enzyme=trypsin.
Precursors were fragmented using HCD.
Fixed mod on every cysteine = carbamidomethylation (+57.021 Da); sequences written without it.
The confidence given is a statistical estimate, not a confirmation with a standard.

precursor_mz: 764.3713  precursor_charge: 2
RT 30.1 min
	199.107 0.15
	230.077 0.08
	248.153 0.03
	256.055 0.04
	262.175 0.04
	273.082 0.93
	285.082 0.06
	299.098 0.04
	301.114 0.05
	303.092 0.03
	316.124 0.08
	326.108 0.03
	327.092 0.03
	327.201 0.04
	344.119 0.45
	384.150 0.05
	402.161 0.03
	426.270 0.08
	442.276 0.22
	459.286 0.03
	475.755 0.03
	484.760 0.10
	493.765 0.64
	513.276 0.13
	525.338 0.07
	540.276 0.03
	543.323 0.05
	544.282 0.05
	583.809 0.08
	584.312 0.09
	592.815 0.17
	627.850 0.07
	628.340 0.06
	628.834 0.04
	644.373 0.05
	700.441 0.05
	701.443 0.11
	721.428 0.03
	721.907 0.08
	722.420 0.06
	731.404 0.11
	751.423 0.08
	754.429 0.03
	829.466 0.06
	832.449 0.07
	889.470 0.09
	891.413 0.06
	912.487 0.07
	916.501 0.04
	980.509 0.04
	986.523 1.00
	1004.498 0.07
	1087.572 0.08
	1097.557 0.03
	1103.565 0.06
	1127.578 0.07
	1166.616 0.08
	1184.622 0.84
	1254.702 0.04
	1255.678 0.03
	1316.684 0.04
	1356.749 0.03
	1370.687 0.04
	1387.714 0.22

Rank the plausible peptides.
(+43.01)-NDAPTPGTSTTPGLR
Match confidence: secure

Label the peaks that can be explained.
internal PT at 199.107 | b2-NH3 at 256.055 | b2 at 273.082 | a3 at 316.124 | b3-H2O at 326.108 | b3-NH3 at 327.092 | b3 at 344.119 | y4 at 442.276 | y10-H2O 2+ at 484.760 | y10 2+ at 493.765 | y5 at 543.323 | y12-H2O 2+ at 583.809 | y12-H2O 2+ iso1 at 584.312 | y12 2+ at 592.815 | y6 at 644.373 | y7 at 731.404 | y8 at 832.449 | y9 at 889.470 | y10 at 986.523 | y11 at 1087.572 | y12-H2O at 1166.616 | y12 at 1184.622 | y14 at 1370.687

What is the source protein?
Transducin-like enhancer protein 3 (TLE3, Q04726), residues 324 to 338.

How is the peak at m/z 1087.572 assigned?
The ion y11 accounts for m/z 1087.572: the last 11 residues (TPGTSTTPGLR), charge 1+.

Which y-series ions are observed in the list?
y4, y5, y6, y7, y8, y9, y10, y11, y12 and y14.

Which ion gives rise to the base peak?
m/z: 986.523 | Ion: y10 | Description: the last 10 residues (PGTSTTPGLR), charge 1+